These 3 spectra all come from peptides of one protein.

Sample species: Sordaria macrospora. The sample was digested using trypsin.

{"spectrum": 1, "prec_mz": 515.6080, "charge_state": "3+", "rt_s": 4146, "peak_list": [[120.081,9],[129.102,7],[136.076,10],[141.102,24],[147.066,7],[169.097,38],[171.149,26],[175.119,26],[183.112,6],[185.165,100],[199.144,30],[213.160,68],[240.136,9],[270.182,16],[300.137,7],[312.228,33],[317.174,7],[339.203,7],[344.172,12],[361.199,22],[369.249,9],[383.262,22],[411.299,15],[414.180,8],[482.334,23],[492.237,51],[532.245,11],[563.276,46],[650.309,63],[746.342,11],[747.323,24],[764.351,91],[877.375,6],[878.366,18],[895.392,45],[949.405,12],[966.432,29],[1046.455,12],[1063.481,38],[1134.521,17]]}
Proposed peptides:
* VIVVAPAMNSAMWR (prob. 99%)
Ions assigned: 141.10: internal AP-CO; 169.10: internal AP; 171.15: internal VV-CO; 175.12: y1; 185.17: a2; 199.14: internal VV; 213.16: b2; 240.14: internal APA; 270.18: internal VVA; 300.14: internal PAM; 312.23: b3; 339.20: internal VAPA; 344.17: y2-NH3; 361.20: y2; 411.30: b4; 414.18: internal PAMN; 482.33: b5; 492.24: y3; 532.25: y9++; 563.28: y4; 650.31: y5; 746.34: y6-H2O; 747.32: y6-NH3; 764.35: y6; 877.38: y7-H2O; 878.37: y7-NH3; 895.39: y7; 949.41: y8-NH3; 966.43: y8; 1046.46: y9-NH3; 1063.48: y9; 1134.52: y10

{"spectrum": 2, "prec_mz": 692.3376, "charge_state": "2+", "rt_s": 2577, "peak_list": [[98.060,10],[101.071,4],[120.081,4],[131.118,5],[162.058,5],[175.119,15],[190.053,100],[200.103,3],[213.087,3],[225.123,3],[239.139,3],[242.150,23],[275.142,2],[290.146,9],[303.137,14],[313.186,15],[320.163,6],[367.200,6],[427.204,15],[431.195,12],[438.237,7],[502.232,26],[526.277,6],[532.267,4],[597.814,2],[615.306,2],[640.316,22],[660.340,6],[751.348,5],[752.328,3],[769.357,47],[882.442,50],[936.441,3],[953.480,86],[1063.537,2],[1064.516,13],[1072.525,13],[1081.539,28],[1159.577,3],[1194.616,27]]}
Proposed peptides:
* (+42.01)-M(+15.99)LQAIENVHDR (prob. 99%)
Ions assigned: 101.07: imm Q; 162.06: a1; 175.12: y1; 190.05: b1; 200.10: internal QA; 239.14: b2-CH4SO; 242.15: internal LQ; 275.14: a2; 290.15: y2; 303.14: b2; 313.19: internal LQA; 367.20: b3-CH4SO; 427.20: y3; 431.20: b3; 438.24: b4-CH4SO; 502.23: b4; 526.28: y4; 532.27: y9-H2O++; 597.81: y10++; 640.32: y5; 660.34: precursor-CH4SO++; 751.35: y6-H2O; 752.33: y6-NH3; 769.36: y6; 882.44: y7; 953.48: y8; 1064.52: y9-NH3; 1081.54: y9; 1194.62: y10

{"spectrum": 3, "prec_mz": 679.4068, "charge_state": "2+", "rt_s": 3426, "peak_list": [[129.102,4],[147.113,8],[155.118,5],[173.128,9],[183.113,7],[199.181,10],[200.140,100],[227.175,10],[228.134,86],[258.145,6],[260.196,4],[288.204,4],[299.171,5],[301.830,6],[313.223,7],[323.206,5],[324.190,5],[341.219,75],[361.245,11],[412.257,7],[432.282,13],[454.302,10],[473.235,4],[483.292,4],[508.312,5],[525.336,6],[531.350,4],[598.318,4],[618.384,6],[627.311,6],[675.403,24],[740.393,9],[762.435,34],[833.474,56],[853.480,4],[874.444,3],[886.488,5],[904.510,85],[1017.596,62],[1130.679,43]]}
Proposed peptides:
* NILLAASGSVATIK (prob. 99%)
Ions assigned: 129.10: y1-H2O; 147.11: y1; 199.18: internal IL-CO; 200.14: a2; 227.18: internal IL; 228.13: b2; 258.15: internal SVA; 260.20: y2; 313.22: a3; 323.21: b3-H2O; 324.19: b3-NH3; 341.22: b3; 361.25: y3; 432.28: y4; 454.30: b4; 508.31: b5-NH3; 525.34: b5; 531.35: y5; 618.38: y6; 675.40: y7; 762.44: y8; 833.47: y9; 904.51: y10; 1017.60: y11; 1130.68: y12

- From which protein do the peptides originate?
  Flavoprotein domain-containing protein (SMACR_07817, A0A8S8ZSH6).

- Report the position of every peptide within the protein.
  MLQAIENVHDR (1-11), NILLAASGSVATIK (35-48), VIVVAPAMNSAMWR (170-183).

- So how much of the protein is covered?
  15% of the sequence (39 out of 256 residues).